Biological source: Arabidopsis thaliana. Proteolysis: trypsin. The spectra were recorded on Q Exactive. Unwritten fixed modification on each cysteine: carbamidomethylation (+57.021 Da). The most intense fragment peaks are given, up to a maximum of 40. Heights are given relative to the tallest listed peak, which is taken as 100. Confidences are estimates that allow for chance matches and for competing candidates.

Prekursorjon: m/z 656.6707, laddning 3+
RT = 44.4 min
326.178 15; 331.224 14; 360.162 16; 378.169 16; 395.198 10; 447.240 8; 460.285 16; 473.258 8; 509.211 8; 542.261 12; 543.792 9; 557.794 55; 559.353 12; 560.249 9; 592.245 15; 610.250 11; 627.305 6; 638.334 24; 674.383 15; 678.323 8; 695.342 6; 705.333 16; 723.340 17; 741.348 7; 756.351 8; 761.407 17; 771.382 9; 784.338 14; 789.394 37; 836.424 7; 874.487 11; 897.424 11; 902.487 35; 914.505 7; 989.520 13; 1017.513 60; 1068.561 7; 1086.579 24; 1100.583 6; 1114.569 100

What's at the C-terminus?
Lysine, symbol K.

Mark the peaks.
- 460.285: y4
- 559.353: y5
- 674.383: y6
- 789.394: y7
- 395.198: y7++
- 902.487: y8
- 1017.513: y9
- 1114.569: y10
- 557.794: y10++
- 378.169: b3
- 741.348: b6
- 771.382: y7-H2O
- 360.162: b3-H2O
- 723.340: b6-H2O
- 836.424: b7-H2O

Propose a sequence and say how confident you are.
FETLSYLPDLS(fo)DVELAK (confidence 0.90)

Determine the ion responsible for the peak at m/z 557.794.
m/z 557.794, ion y10++, the last 10 residues (PDLSDVELAK), charge 2+.

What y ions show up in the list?
y4, y5, y6, y7, y8, y9 and y10.

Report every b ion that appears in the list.
b3 and b6.